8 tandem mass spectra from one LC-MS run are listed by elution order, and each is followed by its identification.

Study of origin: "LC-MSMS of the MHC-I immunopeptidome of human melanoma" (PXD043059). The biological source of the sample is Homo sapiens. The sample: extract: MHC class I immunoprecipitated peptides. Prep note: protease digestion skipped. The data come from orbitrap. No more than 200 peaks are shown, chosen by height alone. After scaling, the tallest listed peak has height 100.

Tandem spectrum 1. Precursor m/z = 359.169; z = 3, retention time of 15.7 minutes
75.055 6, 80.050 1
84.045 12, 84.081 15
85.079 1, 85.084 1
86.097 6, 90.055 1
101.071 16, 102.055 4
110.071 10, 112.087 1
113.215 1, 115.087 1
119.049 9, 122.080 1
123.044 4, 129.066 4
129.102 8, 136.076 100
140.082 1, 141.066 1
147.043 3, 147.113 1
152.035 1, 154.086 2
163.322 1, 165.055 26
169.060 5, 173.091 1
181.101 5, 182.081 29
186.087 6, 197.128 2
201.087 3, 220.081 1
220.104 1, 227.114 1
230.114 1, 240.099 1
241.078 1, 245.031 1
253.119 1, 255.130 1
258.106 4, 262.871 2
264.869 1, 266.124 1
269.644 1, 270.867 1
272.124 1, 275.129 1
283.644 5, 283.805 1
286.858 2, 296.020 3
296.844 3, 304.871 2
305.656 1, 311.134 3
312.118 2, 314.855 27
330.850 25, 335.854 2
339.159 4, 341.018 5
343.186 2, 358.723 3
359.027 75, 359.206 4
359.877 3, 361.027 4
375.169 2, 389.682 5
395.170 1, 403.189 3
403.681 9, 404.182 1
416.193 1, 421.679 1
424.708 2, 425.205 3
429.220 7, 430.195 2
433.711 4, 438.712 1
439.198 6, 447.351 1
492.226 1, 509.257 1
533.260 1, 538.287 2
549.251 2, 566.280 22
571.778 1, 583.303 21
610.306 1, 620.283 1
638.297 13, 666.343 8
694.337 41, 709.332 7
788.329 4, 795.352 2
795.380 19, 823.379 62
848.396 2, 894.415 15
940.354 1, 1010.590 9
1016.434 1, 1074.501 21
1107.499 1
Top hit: GQSRHQEAY (confidence 0.99)
Peak identities: 136.076 imm Y, 823.379 b7, 694.337 b6, 182.081 y1, 566.280 b5, 795.380 a7, 101.071 imm Q, 894.415 b8, 84.045 imm E-H2O, 110.071 imm H, 403.681 b7-NH3²⁺, 666.343 a6, 429.220 b4, 439.198 b8-NH3²⁺, 186.087 b2, 283.644 b5²⁺, 169.060 b2-NH3, 102.055 imm E, 258.106 internal QE, 339.159 b6-NH3²⁺, 201.087 internal EA, 403.189 b7-H2O²⁺, 538.287 a5, 549.251 b5-NH3, 509.257 internal QSRH, 112.087 imm R-NH3, 404.182 b7-NH3²⁺ 13C, 253.119 y2, 173.091 internal EA-CO, 240.099 internal QE-H2O, 230.114 internal QE-CO, 275.129 b5-NH3²⁺, 395.170 internal HQE, 266.124 internal HQ

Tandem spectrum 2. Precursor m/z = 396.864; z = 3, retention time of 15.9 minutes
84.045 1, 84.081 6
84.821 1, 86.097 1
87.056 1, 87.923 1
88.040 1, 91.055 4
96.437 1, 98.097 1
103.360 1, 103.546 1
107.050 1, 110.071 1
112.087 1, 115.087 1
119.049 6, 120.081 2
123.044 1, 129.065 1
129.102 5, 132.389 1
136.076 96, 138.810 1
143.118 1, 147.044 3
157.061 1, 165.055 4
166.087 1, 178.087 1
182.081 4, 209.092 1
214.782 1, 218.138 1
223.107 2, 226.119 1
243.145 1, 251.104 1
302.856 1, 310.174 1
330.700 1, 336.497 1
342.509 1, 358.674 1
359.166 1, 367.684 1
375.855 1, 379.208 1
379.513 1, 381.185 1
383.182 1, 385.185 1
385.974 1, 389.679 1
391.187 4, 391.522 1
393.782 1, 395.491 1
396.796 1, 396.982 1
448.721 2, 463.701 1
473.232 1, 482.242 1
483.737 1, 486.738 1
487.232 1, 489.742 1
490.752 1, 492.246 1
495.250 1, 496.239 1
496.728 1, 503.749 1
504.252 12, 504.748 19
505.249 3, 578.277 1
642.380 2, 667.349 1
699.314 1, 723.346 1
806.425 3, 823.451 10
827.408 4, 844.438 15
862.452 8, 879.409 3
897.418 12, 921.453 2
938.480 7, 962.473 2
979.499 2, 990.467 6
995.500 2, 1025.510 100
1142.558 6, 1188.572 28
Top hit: YSDRSRNKY (confidence 0.99)
Peak identities: 1025.510 y8, 136.076 imm Y, 1188.572 precursor, 504.748 y8-NH3²⁺, 504.252 b8²⁺, 823.451 y6, 938.480 y7, 84.081 imm K-NH3, 990.467 b8-NH3, 391.187 precursor-NH3³⁺, 182.081 y1, 505.249 y8-NH3²⁺ 13C, 806.425 y6-NH3, 879.409 b7, 223.107 a2, 921.453 y7-NH3, 391.522 precursor-NH3³⁺ 13C, 667.349 y5, 495.250 b8-H2O²⁺, 342.509 y8³⁺, 310.174 y2, 112.087 imm R-NH3, 383.182 b6²⁺, 251.104 b2, 87.056 imm N, 359.166 internal SDR, 243.145 internal NK, 88.040 imm D

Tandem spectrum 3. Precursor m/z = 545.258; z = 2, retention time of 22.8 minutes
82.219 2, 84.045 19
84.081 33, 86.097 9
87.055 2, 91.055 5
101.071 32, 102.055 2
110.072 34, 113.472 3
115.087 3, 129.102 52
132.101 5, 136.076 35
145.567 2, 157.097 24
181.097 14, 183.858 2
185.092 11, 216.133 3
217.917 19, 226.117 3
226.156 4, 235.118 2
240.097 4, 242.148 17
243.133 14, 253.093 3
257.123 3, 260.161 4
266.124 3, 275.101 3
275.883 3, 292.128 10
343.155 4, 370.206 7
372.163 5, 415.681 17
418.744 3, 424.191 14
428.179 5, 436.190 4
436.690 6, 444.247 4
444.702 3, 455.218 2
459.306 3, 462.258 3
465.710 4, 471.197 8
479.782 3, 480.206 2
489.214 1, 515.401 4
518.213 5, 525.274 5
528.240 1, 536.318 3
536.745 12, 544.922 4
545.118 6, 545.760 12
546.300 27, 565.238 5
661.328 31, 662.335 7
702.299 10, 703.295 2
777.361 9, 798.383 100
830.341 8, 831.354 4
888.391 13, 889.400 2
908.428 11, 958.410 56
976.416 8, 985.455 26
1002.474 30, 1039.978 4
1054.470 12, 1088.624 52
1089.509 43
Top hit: SPQDHHQQL (confidence 0.99)
Peak identities: 958.410 b8, 1089.509 precursor, 110.072 imm H, 101.071 imm Q, 1002.474 y8, 985.455 y8-NH3, 157.097 a2, 84.045 imm Q-NH3, 242.148 y2-H2O, 415.681 b7²⁺, 243.133 y2-NH3, 888.391 y7-NH3, 536.745 precursor-NH3²⁺, 185.092 b2, 702.299 b6, 86.097 imm L/I, 777.361 y6, 830.341 b7, 471.197 b8-NH3²⁺, 370.206 y3-H2O, 428.179 b4, 525.274 y4, 518.213 internal QDHH, 132.101 y1, 565.238 b5, 260.161 y2, 444.702 y7-NH3²⁺, 889.400 y7-NH3 13C

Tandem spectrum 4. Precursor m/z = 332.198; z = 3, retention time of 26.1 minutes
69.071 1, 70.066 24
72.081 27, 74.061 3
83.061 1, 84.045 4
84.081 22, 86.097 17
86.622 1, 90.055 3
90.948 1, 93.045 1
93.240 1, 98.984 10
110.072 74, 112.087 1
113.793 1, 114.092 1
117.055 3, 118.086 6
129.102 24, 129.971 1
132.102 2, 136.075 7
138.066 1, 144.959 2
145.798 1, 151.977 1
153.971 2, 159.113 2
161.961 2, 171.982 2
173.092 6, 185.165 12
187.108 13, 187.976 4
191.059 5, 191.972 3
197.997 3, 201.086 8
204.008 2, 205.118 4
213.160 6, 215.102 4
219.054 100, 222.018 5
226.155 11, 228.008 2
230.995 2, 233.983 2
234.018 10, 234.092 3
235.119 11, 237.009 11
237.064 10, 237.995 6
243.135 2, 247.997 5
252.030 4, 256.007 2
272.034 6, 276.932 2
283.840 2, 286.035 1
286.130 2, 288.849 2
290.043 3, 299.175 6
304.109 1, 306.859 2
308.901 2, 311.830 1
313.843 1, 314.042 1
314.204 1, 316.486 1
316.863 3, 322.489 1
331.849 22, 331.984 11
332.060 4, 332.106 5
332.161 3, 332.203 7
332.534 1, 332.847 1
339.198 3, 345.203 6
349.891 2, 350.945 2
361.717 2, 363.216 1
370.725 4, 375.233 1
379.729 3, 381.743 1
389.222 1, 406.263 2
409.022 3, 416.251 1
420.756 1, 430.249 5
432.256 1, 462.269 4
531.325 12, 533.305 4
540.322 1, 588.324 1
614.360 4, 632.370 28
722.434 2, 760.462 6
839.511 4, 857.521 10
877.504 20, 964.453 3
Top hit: HPKTGRISV (confidence 0.99)
Peak identities: 110.072 imm H, 632.370 y6, 72.081 imm V, 70.066 imm P, 84.081 imm K-NH3, 877.504 b8, 86.097 imm L/I, 187.108 y2-H2O, 531.325 y5, 235.119 b2, 226.155 internal PK, 857.521 y8, 760.462 y7, 118.086 y1, 345.203 b3-H2O, 430.249 b8-H2O²⁺, 839.511 y8-H2O, 614.360 y6-H2O, 205.118 y2, 339.198 b6²⁺, 74.061 imm T, 540.322 internal PKTGR, 363.216 b3, 112.087 imm R-NH3, 420.756 y8-NH3²⁺

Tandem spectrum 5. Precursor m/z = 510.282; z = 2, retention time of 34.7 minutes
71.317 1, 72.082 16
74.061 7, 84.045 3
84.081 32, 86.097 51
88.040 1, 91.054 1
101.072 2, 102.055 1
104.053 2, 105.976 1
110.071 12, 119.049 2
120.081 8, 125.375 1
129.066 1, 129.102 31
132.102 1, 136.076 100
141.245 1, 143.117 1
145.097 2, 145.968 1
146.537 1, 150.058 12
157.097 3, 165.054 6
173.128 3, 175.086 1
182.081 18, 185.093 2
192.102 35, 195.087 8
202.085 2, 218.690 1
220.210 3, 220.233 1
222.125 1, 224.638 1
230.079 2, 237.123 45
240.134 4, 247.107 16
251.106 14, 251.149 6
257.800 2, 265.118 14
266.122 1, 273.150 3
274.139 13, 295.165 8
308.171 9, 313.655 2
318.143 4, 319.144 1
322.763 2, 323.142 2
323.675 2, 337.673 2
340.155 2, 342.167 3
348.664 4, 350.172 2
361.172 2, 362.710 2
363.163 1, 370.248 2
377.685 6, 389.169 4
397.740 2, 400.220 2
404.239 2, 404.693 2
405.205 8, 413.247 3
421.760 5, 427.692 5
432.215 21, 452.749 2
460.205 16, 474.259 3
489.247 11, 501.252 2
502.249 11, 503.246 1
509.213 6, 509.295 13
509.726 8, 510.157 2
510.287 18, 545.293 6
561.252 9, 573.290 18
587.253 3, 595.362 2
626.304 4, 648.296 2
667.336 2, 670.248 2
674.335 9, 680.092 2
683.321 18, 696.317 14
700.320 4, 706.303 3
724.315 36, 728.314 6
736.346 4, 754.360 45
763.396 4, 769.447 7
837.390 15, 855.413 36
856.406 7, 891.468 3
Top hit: KQIKDGVTM (confidence 0.90)
Peak identities: 86.097 imm L/I, 84.081 imm K-NH3, 72.082 imm V, 251.106 y2, 150.058 y1, 769.447 b7, 74.061 imm T, 763.396 y7, 240.134 b2-NH3, 84.045 imm Q-NH3, 891.468 y8, 101.072 imm Q, 595.362 b5-H2O, 104.053 imm M, 350.172 y3, 370.248 b3, 88.040 imm D

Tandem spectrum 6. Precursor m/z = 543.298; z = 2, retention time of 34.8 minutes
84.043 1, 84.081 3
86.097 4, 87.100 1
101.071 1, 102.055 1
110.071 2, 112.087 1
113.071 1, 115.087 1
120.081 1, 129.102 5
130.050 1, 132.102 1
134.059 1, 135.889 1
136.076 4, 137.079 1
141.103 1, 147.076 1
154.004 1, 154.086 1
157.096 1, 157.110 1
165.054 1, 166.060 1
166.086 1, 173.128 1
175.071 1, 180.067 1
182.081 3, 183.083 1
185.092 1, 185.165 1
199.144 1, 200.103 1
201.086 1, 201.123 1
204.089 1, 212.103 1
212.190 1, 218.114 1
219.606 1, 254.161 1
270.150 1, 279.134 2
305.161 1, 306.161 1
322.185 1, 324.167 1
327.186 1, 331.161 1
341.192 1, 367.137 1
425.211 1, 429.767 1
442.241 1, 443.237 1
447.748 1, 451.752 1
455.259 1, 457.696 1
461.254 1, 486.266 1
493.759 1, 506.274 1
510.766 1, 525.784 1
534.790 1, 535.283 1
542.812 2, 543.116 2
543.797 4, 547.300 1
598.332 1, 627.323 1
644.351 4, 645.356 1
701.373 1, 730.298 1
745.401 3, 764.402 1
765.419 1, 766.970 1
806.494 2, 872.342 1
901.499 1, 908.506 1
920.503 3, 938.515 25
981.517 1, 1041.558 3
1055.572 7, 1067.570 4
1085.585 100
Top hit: SPRTPPQRF (confidence 0.90)
Peak identities: 1085.585 precursor, 644.351 y5, 920.503 b8, 745.401 y6, 764.402 b7, 120.081 imm F, 442.241 b4, 981.517 y8-NH3, 341.192 b3, 305.161 y2-NH3, 84.043 imm Q-NH3, 166.086 y1, 112.087 imm R-NH3, 901.499 y7, 425.211 b4-NH3, 185.092 b2, 270.150 b5²⁺, 101.071 imm Q, 547.300 y4, 324.167 b3-NH3, 157.096 a2, 645.356 y5 13C, 627.323 y5-NH3, 322.185 y2, 451.752 b8-H2O²⁺, 306.161 y2-NH3 13C

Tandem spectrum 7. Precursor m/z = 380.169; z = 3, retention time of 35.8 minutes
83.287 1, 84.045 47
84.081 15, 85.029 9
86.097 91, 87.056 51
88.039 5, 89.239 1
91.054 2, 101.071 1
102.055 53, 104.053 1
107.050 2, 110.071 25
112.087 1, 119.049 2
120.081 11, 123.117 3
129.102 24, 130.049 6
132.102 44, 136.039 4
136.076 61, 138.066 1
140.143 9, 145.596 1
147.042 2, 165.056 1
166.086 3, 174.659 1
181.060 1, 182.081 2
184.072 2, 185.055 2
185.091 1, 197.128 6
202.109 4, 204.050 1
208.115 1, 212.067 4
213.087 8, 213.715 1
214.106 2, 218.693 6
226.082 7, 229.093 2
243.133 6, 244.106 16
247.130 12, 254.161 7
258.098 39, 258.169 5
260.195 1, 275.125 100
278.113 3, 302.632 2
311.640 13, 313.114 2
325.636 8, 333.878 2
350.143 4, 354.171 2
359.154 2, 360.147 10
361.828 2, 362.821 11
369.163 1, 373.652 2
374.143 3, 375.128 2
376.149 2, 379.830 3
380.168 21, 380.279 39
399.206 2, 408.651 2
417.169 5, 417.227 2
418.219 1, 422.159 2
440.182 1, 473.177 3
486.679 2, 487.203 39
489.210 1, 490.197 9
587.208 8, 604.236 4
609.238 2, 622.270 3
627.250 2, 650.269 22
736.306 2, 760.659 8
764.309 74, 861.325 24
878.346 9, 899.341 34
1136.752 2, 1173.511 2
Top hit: HHPDYNNEL (confidence 0.99)
Peak identities: 275.125 b2, 86.097 imm L/I, 764.309 b6, 136.076 imm Y, 102.055 imm E, 87.056 imm N, 84.045 imm E-H2O, 132.102 y1, 487.203 b4, 110.071 imm H, 861.325 b7-NH3, 650.269 b5, 380.168 precursor³⁺, 244.106 b4²⁺, 247.130 a2, 878.346 b7, 213.087 internal PD, 325.636 b5²⁺, 243.133 y2-H2O, 88.039 imm D, 604.236 internal PDYNN, 350.143 internal HPD, 374.143 b6-NH3²⁺, 622.270 a5, 278.113 internal YN, 229.093 internal NN, 376.149 internal PDY, 373.652 b6-H2O²⁺, 354.171 b3-H2O, 185.091 internal PD-CO, 138.066 b2²⁺

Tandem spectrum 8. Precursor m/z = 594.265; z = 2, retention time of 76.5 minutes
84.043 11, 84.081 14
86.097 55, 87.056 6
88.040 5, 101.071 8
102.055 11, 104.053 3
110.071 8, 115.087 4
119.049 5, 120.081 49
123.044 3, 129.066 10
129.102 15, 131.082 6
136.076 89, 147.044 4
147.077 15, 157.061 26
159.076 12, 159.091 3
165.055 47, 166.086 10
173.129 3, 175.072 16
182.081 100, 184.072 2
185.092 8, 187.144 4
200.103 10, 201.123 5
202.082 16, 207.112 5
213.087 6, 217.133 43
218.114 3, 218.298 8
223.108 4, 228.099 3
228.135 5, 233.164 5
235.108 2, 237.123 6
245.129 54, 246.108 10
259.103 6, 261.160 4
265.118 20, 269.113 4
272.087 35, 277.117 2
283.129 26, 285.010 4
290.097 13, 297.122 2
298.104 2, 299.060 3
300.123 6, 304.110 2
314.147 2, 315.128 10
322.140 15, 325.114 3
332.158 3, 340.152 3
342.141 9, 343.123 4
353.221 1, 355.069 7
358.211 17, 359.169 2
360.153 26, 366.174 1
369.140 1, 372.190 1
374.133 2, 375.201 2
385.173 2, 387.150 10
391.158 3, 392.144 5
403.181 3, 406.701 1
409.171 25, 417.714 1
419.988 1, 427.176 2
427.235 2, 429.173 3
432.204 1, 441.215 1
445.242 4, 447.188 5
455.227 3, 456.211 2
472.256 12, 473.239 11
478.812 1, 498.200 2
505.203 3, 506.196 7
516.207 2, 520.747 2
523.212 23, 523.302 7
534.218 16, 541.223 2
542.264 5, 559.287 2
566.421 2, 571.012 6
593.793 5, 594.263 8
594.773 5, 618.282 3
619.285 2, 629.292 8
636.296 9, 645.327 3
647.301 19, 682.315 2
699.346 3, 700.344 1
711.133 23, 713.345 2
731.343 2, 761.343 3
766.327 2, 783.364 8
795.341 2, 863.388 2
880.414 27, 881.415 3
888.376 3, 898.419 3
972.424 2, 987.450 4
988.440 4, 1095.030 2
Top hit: SSDPFLNSGTY (confidence 0.99)
Peak identities: 182.081 y1, 136.076 imm Y, 86.097 imm L/I, 245.129 internal PF, 120.081 imm F, 217.133 internal PF-CO, 272.087 b3-H2O, 880.414 y8-H2O, 283.129 y2, 157.061 b2-H2O, 360.153 internal DPF, 409.171 y4-H2O, 523.212 y5-H2O, 265.118 y2-H2O, 647.301 b6, 358.211 internal PFL, 202.082 internal NS, 534.218 b5, 175.072 b2, 147.077 a2, 322.140 y3-H2O, 290.097 b3, 472.256 internal PFLN, 159.076 internal GT, 473.239 internal DPFL, 387.150 b4, 246.108 internal SGT, 636.296 y6-H2O, 783.364 y7-H2O, 594.263 precursor²⁺, 185.092 internal DP-CO, 629.292 b6-H2O, 259.103 internal NSG, 213.087 internal DP, 131.082 internal GT-CO, 87.056 imm N, 228.135 internal LN, 233.164 internal FL-CO, 88.040 imm D, 447.188 internal SDPF, 261.160 internal FL, 988.440 b10-H2O, 898.419 y8, 761.343 b7, 881.415 y8-H2O 13C, 340.152 y3, 888.376 b9-NH3, 228.099 internal SGT-H2O, 559.287 internal PFLNS, 184.072 internal NS-H2O, 541.223 y5, 427.176 y4, 516.207 b5-H2O, 375.201 internal FLN, 369.140 b4-H2O